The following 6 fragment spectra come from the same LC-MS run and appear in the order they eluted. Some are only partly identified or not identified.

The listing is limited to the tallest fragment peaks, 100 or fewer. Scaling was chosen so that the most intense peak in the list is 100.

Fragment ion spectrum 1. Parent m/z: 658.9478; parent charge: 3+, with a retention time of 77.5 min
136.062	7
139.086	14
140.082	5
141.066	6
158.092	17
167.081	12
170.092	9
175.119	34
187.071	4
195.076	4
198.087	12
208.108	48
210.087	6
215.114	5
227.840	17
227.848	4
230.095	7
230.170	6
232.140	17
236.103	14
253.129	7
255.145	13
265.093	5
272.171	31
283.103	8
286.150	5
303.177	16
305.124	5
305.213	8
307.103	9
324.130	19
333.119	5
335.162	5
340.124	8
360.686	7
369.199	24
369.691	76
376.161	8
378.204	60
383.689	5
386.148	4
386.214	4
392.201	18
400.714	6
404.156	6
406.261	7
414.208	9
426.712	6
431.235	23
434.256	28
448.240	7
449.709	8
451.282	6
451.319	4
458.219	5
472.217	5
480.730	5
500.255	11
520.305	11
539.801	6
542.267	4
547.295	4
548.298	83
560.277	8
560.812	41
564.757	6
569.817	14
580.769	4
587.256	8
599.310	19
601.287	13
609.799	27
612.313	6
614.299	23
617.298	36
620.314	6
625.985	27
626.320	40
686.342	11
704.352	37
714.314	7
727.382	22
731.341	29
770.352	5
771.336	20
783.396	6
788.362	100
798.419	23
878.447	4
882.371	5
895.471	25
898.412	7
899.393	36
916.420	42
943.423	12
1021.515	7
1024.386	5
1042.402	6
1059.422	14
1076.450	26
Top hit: (+304.21)-ENSS(+79.97)PC(+57.02)QGNGEQAGR
Reliability: 0.60
Not ruled out: (+304.21)-ENS(+79.97)SPC(+57.02)QGNGEQAGR [0.40]
Annotation (first sequence): y1-NH3+ 158.092, y1+ 175.119, int GE 187.071, y2-NH3+ 215.114, y2+ 232.140, y3-NH3+ 286.150, y3+ 303.177, cleaved tag 305.213, int PC(+57.02)Q 386.148, a1+ 406.261, y4-NH3+ 414.208, y4+ 431.235, b1+ 434.256, y9-H2O++ 449.709, a2+ 520.305, y5-H2O+ 542.267, b2+ 548.298, y5+ 560.277, y11++ 587.256, y6+ 617.298, b4-H3PO4+ 704.352, y7-NH3+ 714.314, y7+ 731.341, y8-H2O+ 770.352, y8-NH3+ 771.336, y8+ 788.362, y9-H2O+ 898.412, y9+ 916.420, y10+ 1076.450

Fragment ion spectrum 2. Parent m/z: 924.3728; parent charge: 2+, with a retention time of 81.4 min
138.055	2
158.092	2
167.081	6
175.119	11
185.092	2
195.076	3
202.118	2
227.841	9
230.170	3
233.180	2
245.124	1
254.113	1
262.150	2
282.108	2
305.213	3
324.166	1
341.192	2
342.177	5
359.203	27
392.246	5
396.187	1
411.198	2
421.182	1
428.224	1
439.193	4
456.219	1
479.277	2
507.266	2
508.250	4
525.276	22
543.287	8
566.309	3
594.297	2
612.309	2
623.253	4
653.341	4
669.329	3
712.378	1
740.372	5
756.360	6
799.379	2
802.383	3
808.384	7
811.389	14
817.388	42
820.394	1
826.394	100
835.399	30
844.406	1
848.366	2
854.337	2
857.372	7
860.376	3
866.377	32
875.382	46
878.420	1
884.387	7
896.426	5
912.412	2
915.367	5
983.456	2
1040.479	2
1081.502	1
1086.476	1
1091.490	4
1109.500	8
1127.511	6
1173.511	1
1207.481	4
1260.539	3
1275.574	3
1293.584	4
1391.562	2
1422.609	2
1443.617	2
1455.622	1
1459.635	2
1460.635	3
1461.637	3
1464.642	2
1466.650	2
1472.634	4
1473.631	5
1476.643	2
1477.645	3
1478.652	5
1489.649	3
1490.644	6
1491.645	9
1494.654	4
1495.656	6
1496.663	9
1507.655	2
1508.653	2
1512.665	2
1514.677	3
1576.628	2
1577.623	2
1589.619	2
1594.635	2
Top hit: (+304.21)-SSSSSSS(+79.97)SGSPS(+79.97)PSR
Reliability: 0.60
Not ruled out: (+304.21)-SSSSSS(+79.97)SSGSPS(+79.97)PSR [0.35]
Annotation (first sequence): y1-NH3+ 158.092, y1+ 175.119, y2-NH3+ 245.124, y2+ 262.150, cleaved tag 305.213, y3-H2O+ 341.192, y3-NH3+ 342.177, y3+ 359.203, b1+ 392.246, y4-H3PO4+ 428.224, b2+ 479.277, y5-H3PO4+ 525.276, b3+ 566.309, y6-H3PO4+ 612.309, y5+ 623.253, b4+ 653.341, y7-H3PO4+ 669.329, a5+ 712.378, b5+ 740.372, y8-H3PO4+ 756.360, y8+ 854.337, parent-H3PO4++ 875.382, b7-H3PO4+ 896.426, parent-H2O++ 915.367, b8-H3PO4+ 983.456, b9-H3PO4+ 1040.479, b10-H3PO4+ 1127.511, b10-H2O+ 1207.481, b12-H3PO4+ 1391.562

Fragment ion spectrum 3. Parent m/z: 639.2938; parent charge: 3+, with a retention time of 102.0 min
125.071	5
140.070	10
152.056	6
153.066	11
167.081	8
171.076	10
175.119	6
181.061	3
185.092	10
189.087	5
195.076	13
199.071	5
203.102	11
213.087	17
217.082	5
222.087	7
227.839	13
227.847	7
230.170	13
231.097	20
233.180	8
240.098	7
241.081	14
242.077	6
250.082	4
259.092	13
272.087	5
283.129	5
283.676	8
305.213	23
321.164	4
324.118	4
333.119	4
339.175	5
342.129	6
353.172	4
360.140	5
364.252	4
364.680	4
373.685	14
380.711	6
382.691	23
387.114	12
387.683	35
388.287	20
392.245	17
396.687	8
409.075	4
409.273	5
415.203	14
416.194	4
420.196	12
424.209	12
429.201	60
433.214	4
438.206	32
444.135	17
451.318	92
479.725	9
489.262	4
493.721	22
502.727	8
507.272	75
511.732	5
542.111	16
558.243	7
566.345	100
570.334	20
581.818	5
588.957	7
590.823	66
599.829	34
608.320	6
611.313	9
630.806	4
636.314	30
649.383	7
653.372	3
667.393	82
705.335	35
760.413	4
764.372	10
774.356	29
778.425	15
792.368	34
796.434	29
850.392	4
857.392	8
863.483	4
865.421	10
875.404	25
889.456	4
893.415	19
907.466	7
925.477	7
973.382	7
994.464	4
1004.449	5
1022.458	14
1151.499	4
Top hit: (+304.21)-SDES(+79.97)STEETDK(+304.21)
Reliability: 0.95
Chemical formula: C62[13C]14H125N14[15N]4O36P
Annotation: y2++ 283.676, cleaved tag 305.213, int TEE-H2O 342.129, int TEE 360.140, a1+ 364.252, b1+ 392.245, y1+ 451.318, b2-H2O+ 489.262, b2+ 507.272, y2+ 566.345, a3+ 608.320, b3+ 636.314, y3-H2O+ 649.383, y3+ 667.393, b4-H3PO4+ 705.335, y4-H2O+ 778.425, b5-H3PO4+ 792.368, y4+ 796.434, b6-H3PO4+ 893.415, y5-H2O+ 907.466, y5+ 925.477, b6-H2O+ 973.382, b7-H3PO4+ 1022.458, b8-H3PO4+ 1151.499

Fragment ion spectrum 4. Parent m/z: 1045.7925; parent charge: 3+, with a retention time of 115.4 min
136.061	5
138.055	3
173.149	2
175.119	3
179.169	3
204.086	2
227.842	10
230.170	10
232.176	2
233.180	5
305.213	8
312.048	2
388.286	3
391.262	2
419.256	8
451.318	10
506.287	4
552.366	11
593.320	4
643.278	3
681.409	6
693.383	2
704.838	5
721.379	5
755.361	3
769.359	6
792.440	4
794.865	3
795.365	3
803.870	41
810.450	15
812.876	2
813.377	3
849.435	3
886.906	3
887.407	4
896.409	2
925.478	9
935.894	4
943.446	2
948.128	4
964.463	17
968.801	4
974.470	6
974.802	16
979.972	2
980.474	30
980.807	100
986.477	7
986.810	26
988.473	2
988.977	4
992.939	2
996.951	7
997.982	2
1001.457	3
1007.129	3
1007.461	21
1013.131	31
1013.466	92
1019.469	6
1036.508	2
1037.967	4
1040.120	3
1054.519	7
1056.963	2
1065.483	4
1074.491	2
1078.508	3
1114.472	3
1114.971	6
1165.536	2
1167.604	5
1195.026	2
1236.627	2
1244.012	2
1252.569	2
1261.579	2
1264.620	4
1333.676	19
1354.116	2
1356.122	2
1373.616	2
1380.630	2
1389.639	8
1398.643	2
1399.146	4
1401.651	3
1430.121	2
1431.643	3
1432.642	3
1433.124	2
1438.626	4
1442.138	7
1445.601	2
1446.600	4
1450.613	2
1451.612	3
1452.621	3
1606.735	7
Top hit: (+304.21)-NSSQQDNSSRES(+79.97)PS(+79.97)LEDEETK(+304.21)
Reliability: 0.99
Chemical formula: C107[13C]14H199N31[15N]4O57P2
Annotation: cleaved tag 305.213, a1+ 391.262, b1+ 419.256, y1+ 451.318, b2+ 506.287, y2+ 552.366, b3+ 593.320, y3+ 681.409, a4+ 693.383, b10++ 704.838, b4+ 721.379, b11++ 769.359, y4-H2O+ 792.440, b12-H3PO4++ 803.870, y4+ 810.450, b5+ 849.435, y5+ 925.478, b14-H3PO4++ 935.894, b6+ 964.463, parent-H3PO4+++ 1013.131, parent-H3PO4+++ 13C 1013.466, y6-H2O+ 1036.508, parent-NH3+++ 1040.120, y6+ 1054.519, b16-H3PO4++ 1056.963, b7+ 1078.508, b17-H3PO4++ 1114.472, b17-H3PO4++ 13C 1114.971, b8+ 1165.536, y7+ 1167.604, y8-H3PO4+ 1236.627, b9+ 1252.569, y9-H3PO4+ 1333.676, y9+ 1431.643, y9+ 13C 1432.642, b12-H3PO4+ 1606.735

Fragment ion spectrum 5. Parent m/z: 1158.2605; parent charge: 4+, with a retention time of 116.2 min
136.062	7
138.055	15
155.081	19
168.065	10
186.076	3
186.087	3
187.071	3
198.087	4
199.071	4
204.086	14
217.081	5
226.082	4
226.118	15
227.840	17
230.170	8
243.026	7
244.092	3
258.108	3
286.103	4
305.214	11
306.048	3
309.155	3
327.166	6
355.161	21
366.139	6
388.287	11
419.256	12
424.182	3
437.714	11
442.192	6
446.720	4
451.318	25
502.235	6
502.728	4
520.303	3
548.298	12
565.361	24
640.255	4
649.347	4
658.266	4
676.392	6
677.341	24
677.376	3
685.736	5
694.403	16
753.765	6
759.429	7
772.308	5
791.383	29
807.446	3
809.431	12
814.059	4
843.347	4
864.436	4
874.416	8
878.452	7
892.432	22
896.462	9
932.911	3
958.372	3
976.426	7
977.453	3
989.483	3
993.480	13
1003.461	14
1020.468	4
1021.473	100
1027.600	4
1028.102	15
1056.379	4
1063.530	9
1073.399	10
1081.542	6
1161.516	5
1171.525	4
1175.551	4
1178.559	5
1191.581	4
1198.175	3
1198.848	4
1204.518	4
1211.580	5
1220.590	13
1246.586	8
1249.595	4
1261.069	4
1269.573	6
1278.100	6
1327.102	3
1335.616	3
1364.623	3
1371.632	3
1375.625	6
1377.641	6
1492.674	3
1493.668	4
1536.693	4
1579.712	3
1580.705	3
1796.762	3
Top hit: (+304.21)-NEENTEPGAESSENADDPNK(+304.21)DTSENADGQS(+79.97)DENK(+304.21)
Reliability: 0.95
Chemical formula: C163[13C]21H289N46[15N]6O84P
Annotation: int PG 155.081, int NA 186.087, int AD 187.071, int ES-H2O 199.071, int ES 217.081, int EN-H2O 226.082, int PGA 226.118, int EN 244.092, int GAE 258.108, cleaved tag 305.214, int EPGA 355.161, b1+ 419.256, int NTEP 442.192, y1+ 451.318, a2+ 520.303, b2+ 548.298, y2+ 565.361, a3+ 649.347, y3-H2O+ 676.392, b3+ 677.341, y3-NH3+ 677.376, y3+ 694.403, int DPNK(+304.21) 759.429, b4+ 791.383, y4+ 809.431, a5+ 864.436, b5-H2O+ 874.416, y5-H3PO4+ 878.452, b5+ 892.432, y5+ 976.426, a6+ 993.480, b6-H2O+ 1003.461, b6+ 1021.473, y7-H3PO4+ 1063.530, y7+ 1161.516, b8+ 1175.551, y8-H3PO4+ 1178.559, b9+ 1246.586, y9-H3PO4+ 1249.595, b10+ 1375.625, y11-H3PO4+ 1492.674, y11-H3PO4+ 13C 1493.668, y12-H3PO4+ 1579.712, y12-H3PO4+ 13C 1580.705, y28-NH3++ 1796.762

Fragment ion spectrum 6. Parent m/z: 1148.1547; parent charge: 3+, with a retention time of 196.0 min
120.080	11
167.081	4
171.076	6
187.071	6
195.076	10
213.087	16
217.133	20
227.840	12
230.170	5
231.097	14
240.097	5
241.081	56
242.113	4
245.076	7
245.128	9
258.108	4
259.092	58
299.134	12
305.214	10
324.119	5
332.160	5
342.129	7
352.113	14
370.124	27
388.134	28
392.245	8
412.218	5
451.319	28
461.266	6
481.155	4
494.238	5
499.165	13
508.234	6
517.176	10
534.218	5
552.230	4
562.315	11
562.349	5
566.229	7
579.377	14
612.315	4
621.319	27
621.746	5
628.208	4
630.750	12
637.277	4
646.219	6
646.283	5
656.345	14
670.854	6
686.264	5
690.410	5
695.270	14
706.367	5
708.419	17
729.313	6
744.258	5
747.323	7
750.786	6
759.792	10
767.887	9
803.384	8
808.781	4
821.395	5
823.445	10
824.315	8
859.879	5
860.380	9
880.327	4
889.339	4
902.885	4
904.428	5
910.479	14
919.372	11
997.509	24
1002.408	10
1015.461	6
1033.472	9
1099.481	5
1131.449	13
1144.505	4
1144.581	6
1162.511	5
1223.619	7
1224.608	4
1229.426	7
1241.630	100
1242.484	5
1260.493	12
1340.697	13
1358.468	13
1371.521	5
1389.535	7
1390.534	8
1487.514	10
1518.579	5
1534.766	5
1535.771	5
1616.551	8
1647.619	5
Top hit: (+304.21)-SS(+79.97)TSGDT(+79.97)EEEEEEEVVPFSSDEQK(+304.21)
Reliability: 0.70
Not ruled out: (+304.21)-S(+79.97)STSGDT(+79.97)EEEEEEEVVPFSSDEQK(+304.21) [0.10]; (+304.21)-SSTS(+79.97)GDT(+79.97)EEEEEEEVVPFSSDEQK(+304.21) [0.10]; (+304.21)-SST(+79.97)SGDT(+79.97)EEEEEEEVVPFSSDEQK(+304.21) [0.10]
Annotation (first sequence): imm(F) 120.080, int PF-CO 217.133, int EE-CO 231.097, int EQ-H2O 240.097, int EE-H2O 241.081, int DE 245.076, int PF 245.128, int EQ 258.108, int EE 259.092, cleaved tag 305.214, int PFS 332.160, int EEE-H2O 370.124, int EEE 388.134, b1+ 392.245, y1+ 451.319, b2-H3PO4+ 461.266, int EEEE 517.176, int PFSSD 534.218, b3-H3PO4+ 562.315, y2-NH3+ 562.349, y2+ 579.377, y8-H2O++ 612.315, y8++ 621.319, y9++ 670.854, y3-H2O+ 690.410, b5-H3PO4+ 706.367, y3+ 708.419, b4-H2O+ 729.313, b4+ 747.323, b6-H3PO4+ 821.395, y4+ 823.445, y5+ 910.479, b6+ 919.372, y6+ 997.509, b7-H3PO4+ 1002.408, b8-H3PO4+ 1131.449, y7+ 1144.581, y8-H2O+ 1223.619, y8-NH3+ 1224.608, b8+ 1229.426, y8+ 1241.630, b9-H3PO4+ 1260.493, y9+ 1340.697, b9+ 1358.468, b10-H3PO4+ 1389.535, b10-H3PO4+ 13C 1390.534, b10+ 1487.514, b11-H3PO4+ 1518.579, b11+ 1616.551, b12-H3PO4+ 1647.619

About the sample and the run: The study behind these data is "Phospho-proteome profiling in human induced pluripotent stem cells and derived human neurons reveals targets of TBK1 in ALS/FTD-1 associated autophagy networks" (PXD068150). The sample was obtained from Homo sapiens. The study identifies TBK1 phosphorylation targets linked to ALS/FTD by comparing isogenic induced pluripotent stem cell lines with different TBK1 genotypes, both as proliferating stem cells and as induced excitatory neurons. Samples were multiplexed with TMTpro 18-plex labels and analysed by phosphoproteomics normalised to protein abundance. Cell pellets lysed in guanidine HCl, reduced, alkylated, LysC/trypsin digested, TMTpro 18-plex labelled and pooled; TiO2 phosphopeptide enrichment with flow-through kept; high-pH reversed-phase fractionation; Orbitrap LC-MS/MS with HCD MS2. For digestion, trypsin was used. For these spectra the fragmentation method was HCD.